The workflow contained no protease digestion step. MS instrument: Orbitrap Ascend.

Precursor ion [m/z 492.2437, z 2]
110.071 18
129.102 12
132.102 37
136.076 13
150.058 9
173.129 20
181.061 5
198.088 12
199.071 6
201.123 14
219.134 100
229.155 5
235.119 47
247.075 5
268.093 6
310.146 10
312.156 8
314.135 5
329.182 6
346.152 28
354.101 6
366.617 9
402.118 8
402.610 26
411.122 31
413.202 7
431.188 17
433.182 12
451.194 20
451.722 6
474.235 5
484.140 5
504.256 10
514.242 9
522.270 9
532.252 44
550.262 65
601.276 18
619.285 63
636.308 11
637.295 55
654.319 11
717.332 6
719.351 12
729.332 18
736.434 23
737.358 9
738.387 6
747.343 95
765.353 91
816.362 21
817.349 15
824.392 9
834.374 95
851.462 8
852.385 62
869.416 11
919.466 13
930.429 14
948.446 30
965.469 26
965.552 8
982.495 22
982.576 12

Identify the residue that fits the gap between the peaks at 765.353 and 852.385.
The match is serine (S): gap 87.032, residue mass 87.032.

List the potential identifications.
HPESVSQSL
Match confidence: very strong
Runners-up: none in contention

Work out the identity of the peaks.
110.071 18 imm. H
129.102 12 ?
132.102 37 y1
136.076 13 ?
150.058 9 ?
173.129 20 ?
181.061 5 ?
198.088 12 ?
199.071 6 ?
201.123 14 y2-H2O
219.134 100 y2
229.155 5 ?
235.119 47 b2
247.075 5 ?
268.093 6 ?
310.146 10 b6-H2O²⁺
312.156 8 ?
314.135 5 PES internal
329.182 6 y3-H2O
346.152 28 b3-H2O
354.101 6 ?
366.617 9 ?
402.118 8 ?
402.610 26 ?
411.122 31 ?
413.202 7 PESV internal
431.188 17 ?
433.182 12 b4-H2O
451.194 20 b4
451.722 6 ?
474.235 5 ?
484.140 5 ?
504.256 10 ?
514.242 9 ?
522.270 9 a5
532.252 44 b5-H2O
550.262 65 b5
601.276 18 ?
619.285 63 b6-H2O
636.308 11 ?
637.295 55 b6
654.319 11 ?
717.332 6 ?
719.351 12 ?
729.332 18 ?
736.434 23 ?
737.358 9 a7
738.387 6 ?
747.343 95 b7-H2O
765.353 91 b7
816.362 21 ?
817.349 15 ?
824.392 9 a8
834.374 95 b8-H2O
851.462 8 ?
852.385 62 b8
869.416 11 ?
919.466 13 ?
930.429 14 ?
948.446 30 ?
965.469 26 ?
965.552 8 ?
982.495 22 ?
982.576 12 ?

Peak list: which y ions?
y1 and y2.

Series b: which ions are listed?
b2, b4, b5, b6, b7 and b8.

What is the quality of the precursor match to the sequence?
m/z calculated: 492.2433. Resulting error: +0.9 ppm.